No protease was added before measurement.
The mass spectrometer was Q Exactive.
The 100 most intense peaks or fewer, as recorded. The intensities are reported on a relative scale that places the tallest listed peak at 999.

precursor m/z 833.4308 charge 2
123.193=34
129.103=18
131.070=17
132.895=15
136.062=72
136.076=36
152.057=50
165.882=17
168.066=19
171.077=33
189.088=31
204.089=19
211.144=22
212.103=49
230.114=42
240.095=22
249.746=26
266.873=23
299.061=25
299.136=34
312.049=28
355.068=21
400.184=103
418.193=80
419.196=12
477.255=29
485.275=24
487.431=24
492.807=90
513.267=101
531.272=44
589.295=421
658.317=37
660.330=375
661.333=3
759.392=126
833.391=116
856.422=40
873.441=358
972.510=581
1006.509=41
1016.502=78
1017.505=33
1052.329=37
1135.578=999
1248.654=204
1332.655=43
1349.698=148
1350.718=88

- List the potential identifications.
  STQTLYVNVAPRDTT
Assignment confidence: secure, 99%

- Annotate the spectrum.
  1135.578 → y10
972.510 → y9
589.295 → y5
660.330 → y6
873.441 → y8
1248.654 → y11
1349.698 → y12
759.392 → y7
400.184 → b4-H2O
513.267 → b5-H2O
418.193 → b4
212.103 → int(TQ-H2O)
531.272 → b5
1332.655 → y12-NH3
230.114 → int(TQ)
1006.509 → b9
856.422 → y8-NH3
136.076 → imm(Y)
299.136 → b3-H2O
171.077 → b2-H2O
189.088 → b2
419.196 → b4 isotope
661.333 → y6 isotope